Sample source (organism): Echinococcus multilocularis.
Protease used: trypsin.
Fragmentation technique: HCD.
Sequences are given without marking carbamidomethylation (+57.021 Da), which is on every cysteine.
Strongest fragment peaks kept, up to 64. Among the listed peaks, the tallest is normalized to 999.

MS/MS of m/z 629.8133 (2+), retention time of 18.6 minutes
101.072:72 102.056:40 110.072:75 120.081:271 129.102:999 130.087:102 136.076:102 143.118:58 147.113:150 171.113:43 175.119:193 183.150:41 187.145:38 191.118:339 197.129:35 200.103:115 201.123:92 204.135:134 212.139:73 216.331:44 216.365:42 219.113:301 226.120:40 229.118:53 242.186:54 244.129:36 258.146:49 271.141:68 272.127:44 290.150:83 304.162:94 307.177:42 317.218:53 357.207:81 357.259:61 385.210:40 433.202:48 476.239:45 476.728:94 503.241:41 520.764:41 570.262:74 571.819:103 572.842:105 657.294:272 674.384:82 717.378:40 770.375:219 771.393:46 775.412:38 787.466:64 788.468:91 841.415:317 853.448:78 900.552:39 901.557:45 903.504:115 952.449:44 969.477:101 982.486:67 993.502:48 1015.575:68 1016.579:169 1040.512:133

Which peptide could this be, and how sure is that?
* AFAQAISHEER: 99%

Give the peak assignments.
imm Q (101.072), imm E (102.056), imm H (110.072), imm F (120.081), y1+ (175.119), a2+ (191.118), internal-AQ (200.103), internal-IS (201.123), b2+ (219.113), internal-AQA (271.141), b3+ (290.150), y2+ (304.162), y3+ (433.202), y8-H2O++ (476.239), y8-NH3++ (476.728), y9++ (520.764), y4+ (570.262), y5+ (657.294), y6+ (770.375), y7+ (841.415), y8-NH3+ (952.449), y8+ (969.477), y9+ (1040.512)
Probable second peptide in the scan: IKDILGNKVEK, 2+, precursor 628.88. Ions: y1+ (147.113), b2+ (242.186), y6+ (674.384), y7+ (787.466), y8+ (900.552), y9+ (1015.575)